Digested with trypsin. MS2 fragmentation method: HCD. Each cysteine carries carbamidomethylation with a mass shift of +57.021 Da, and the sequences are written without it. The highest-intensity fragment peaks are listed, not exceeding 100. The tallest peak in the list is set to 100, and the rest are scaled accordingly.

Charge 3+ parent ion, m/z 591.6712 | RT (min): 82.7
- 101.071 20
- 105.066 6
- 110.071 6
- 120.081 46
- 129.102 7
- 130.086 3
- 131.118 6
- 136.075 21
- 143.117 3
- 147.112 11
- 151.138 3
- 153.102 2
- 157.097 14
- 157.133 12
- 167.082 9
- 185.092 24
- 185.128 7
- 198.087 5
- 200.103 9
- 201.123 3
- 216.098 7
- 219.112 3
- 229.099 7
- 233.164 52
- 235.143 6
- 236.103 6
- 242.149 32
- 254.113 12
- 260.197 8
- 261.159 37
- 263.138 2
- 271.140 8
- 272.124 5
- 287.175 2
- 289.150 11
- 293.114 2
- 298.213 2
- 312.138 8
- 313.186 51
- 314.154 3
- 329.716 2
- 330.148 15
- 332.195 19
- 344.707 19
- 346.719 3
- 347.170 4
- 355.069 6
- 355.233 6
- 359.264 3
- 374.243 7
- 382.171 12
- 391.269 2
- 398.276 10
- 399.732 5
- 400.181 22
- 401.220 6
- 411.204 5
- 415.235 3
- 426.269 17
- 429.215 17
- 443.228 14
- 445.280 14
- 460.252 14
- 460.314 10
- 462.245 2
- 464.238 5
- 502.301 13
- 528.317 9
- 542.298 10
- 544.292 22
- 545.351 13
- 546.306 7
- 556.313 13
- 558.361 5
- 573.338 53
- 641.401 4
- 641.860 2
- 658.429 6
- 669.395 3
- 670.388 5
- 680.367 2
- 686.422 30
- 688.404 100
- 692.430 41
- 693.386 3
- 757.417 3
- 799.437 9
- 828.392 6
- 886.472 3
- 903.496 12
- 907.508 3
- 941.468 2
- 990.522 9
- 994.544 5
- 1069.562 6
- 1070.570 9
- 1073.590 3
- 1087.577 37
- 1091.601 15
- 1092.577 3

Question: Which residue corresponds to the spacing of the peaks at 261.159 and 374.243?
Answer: The residue mass of leucine or isoleucine (L/I) is 113.084, which matches the gap of 113.084.

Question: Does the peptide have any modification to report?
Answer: No, none.

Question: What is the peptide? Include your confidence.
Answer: FILQAIPSSQPMTVLK (0.99)

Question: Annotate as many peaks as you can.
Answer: y1 +K 147.112 | y2 +L 260.197 | y3 +V 359.264 | y4 +T 460.314 | y6 +PM 688.404 | y6(2+) 344.707 | y8 +SQ 903.496 | y9 +S 990.522 | y10 +P 1087.577 | y10(2+) 544.292 | b2 +FI 261.159 | b3 +L 374.243 | b4 +Q 502.301 | b5 +A 573.338 | b6 +I 686.422 | y1-H2O 129.102 | y1-NH3 130.086 | y5-H2O(2+) 287.175 | y6-H2O 670.388 | y7-NH3 799.437 | y7-H2O(2+) 399.732 | y8-NH3 886.472 | y10-H2O 1069.562 | b5-NH3 556.313 | b6-NH3 669.395 | a2 233.164 | a6 658.429 | int PS-CO 157.097 | int AI-CO 157.133 | int PS-H2O 167.082 | int PS 185.092 | int AI 185.128 | int SQ-H2O 198.087 | int QA 200.103 | int TV 201.123 | int SQ 216.098 | int PM 229.099 | int LQ 242.149 | int PSS-H2O 254.113 | int PSS 272.124 | int PMT-H2O 312.138 | int LQA 313.186 | int PMT 330.148 | int ILQ 355.233 | int PSSQ 400.181 | int ILQA 426.269 | int PMTV 429.215 | int PMTVL 542.298 | imm Q 101.071 | imm F 120.081

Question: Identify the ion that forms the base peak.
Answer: At m/z 688.404 the ion is y6, which denotes the last 6 residues (PMTVLK), charge 1+.

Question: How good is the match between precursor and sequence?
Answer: The theoretical value, m/z 591.6708, yields a relative error of +0.6 ppm.

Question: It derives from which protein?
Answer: ETS-related transcription factor Elf-1 (ELF1, P32519), residues 466 to 481.

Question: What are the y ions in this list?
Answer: y1, y2, y3, y4, y6, y8, y9 and y10.